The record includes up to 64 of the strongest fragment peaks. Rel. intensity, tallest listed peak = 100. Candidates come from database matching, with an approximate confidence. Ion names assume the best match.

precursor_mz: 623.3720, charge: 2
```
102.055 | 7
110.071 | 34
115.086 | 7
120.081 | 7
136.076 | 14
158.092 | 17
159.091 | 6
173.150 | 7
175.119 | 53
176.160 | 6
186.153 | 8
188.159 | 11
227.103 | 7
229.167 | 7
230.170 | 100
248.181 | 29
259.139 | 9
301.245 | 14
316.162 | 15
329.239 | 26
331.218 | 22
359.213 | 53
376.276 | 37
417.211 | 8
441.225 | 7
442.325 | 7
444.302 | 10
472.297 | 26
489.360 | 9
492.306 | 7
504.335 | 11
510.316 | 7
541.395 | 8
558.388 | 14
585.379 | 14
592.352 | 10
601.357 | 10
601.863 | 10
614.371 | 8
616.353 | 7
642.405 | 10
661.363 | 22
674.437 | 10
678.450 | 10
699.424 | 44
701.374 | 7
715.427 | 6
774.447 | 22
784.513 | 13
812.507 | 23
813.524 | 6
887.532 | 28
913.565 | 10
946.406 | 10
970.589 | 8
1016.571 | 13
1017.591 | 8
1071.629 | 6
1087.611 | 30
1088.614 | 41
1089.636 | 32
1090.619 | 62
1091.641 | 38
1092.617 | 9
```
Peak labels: 175.119 [y1 +R] | 661.363 [y7] | 774.447 [y8 +L] | 887.532 [y9 +I] | 359.213 [b1 +[+229.1629]-E] | 472.297 [b2 +I] | 585.379 [b3 +L] | 642.405 [b4 +G] | 699.424 [b5 +G] | 812.507 [b6 +L] | 1071.629 [b9 +TGT] | 158.092 [y1-NH3] | 259.139 [y2-NH3] | 316.162 [y3-NH3] | 417.211 [y4-NH3] | 331.218 [a1] | 444.302 [a2] | 784.513 [a6] | 614.371 [parent-H2O^2] | 102.055 [immonium E] | 230.170 [tag ion]
Candidate: [+229.1629]-EILGGLTGTR
Certainty: 99%
Mods: a TMT 6/10/11-plex tag on the N-terminus | Monoisotopic mass: 1244.7291 Da | Error: +0.2 ppm | Intensity explained: 45% | Backbone bonds with an ion: 7 of 9 | Organism: Rattus norvegicus | Neutral mass: 1244.729 Da | Order not shown by the fragments: T7-T9

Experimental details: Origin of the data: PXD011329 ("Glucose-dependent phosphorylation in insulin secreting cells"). The sample was prepared from Rattus norvegicus. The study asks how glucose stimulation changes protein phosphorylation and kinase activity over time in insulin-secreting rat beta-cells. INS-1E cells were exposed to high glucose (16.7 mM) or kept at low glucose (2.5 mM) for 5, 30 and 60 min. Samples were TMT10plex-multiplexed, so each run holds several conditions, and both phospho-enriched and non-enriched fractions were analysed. Sample details: strain: INS-1E; material: cell lysate; medium: Krebs-Ringer bicarbonate HEPES buffer; multiplexed conditions: high glucose 16.7 mM and low glucose 2.5 mM at 5, 30 and 60 min. Digestion was done with trypsin. The data come from LTQ Orbitrap Elite.